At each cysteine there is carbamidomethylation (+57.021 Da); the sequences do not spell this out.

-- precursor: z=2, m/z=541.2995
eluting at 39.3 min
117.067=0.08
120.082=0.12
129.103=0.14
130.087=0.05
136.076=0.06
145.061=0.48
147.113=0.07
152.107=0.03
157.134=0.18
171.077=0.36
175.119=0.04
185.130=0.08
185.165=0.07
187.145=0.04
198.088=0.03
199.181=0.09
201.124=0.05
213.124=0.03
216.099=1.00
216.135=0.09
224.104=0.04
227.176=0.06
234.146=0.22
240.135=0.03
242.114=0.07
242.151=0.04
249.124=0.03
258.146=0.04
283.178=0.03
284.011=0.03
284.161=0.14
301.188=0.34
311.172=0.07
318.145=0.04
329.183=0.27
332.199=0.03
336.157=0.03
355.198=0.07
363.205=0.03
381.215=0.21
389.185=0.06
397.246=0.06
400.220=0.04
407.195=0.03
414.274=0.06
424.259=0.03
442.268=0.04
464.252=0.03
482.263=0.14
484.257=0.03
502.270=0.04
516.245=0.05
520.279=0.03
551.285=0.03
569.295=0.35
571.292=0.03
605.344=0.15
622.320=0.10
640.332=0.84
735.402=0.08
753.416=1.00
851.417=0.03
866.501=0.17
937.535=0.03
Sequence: SGAILASTFSK
Match probability: 0.99
Also possible: none found
Modifications: none | Precursor mass error: +2.7 ppm | Explained intensity: 80% | Protein's organism: Homo sapiens | Order taken from the database: S1-G2
Labelled peaks: {"a2": 117.07, "F immonium": 120.08, "y1-H2O": 129.10, "y1-NH3": 130.09, "b2": 145.06, "y1": 147.11, "int. AI-CO": 157.13, "int. AI": 185.13, "b3-H2O": 198.09, "int. IL-CO": 199.18, "b3": 216.10, "y2-H2O": 216.14, "int. IL": 227.18, "y2": 234.15, "int. GAI": 242.15, "int. TF": 249.12, "a4": 301.19, "b4-H2O": 311.17, "int. STF-H2O": 318.15, "b4": 329.18, "int. STF": 336.16, "y3-H2O": 363.21, "y3": 381.22, "int. ASTF": 407.20, "a5": 414.27, "b5-H2O": 424.26, "b5": 442.27, "y4-H2O": 464.25, "y4": 482.26, "y5-H2O": 551.29, "y5": 569.30, "y6-H2O": 622.32, "y6": 640.33, "y7-H2O": 735.40, "y7": 753.42, "y8": 866.50, "y9": 937.54}

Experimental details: Organism: Homo sapiens. MS/MS fragmentation: HCD.